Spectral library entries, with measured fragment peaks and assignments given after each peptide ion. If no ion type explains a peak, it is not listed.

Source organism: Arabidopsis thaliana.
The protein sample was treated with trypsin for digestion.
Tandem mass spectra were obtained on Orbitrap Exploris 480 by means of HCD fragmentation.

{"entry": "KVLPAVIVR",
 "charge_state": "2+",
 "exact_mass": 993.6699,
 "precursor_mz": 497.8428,
 "peak_list": [[158.092, 10, "y1-17"], [175.118, 57, "y1"], [211.142, 19, "b2-17"], [327.717, 19, "y6^2+"], [341.254, 15, "b3"], [486.343, 17, "y4"], [557.376, 11, "y5"], [654.427, 100, "y6"], [767.510, 48, "y7"], [866.588, 25, "y8"]]}
Estimated probability: 0.99

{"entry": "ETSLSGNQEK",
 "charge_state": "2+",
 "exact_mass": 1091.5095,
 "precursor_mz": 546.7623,
 "peak_list": [[129.102, 36, "y1-18"], [130.086, 13, "y1-17"], [147.113, 41, "y1"], [173.129, 28, "int SL-28"], [183.112, 6, "int SL-18"], [189.087, 7, "int TS"], [201.123, 20, "int SL"], [203.102, 19, "a2"], [213.087, 16, "b2-18"], [231.097, 10, "b2"], [258.145, 6, "y2-18"], [276.156, 6, "y2"], [300.121, 18, "b3-18"], [318.127, 5, "b3"], [386.204, 7, "y3-18"], [387.191, 9, "y3-17"], [422.715, 6, "y8-18^2+"], [575.278, 39, "b6"], [644.298, 5, "y6-18"], [645.285, 6, "y6-17"], [662.310, 100, "y6"], [775.399, 15, "y7"], [862.427, 33, "y8"]]}
Estimated probability: 0.99

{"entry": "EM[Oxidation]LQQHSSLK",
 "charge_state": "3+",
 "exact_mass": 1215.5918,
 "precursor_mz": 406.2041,
 "peak_list": [[129.102, 100, "y1-18"], [130.086, 42, "y1-17"], [147.112, 65, "y1"], [213.086, 7, "b2-64"], [259.073, 44, "b2-18"], [260.195, 13, "y2"], [286.161, 10, "y5^2+"], [341.187, 11, "y6-18^2+"], [341.680, 11, "y6-17^2+"], [347.229, 8, "y3"], [389.186, 7, "int M[Oxidation]LQ"], [414.222, 9, "y7^2+"], [434.260, 25, "y4"], [470.763, 19, "y8^2+"], [571.318, 19, "y5"], [682.340, 12, "y6-17"], [699.374, 22, "y6"]]}
Estimated probability: 0.99

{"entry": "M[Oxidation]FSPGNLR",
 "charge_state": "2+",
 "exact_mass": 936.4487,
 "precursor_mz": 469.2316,
 "peak_list": [[120.081, 17, "immonium F"], [158.095, 7, "y1-17"], [175.119, 17, "y1"], [228.134, 3, "int NL"], [231.113, 26, "b2-64"], [267.116, 44, "a2"], [278.663, 13, "y5^2+"], [288.204, 4, "y2"], [295.111, 32, "b2"], [313.174, 4, "y6-18^2+"], [318.144, 12, "b3-64"], [382.142, 12, "b3"], [385.219, 2, "y3-17"], [402.244, 3, "y3"], [437.231, 12, "parent-64^2+"], [459.267, 10, "y4"], [539.292, 8, "y5-17"], [556.319, 100, "y5"], [625.341, 6, "y6-18"], [626.328, 4, "y6-17"], [643.349, 71, "y6"], [790.421, 19, "y7"]]}
Estimated probability: 0.99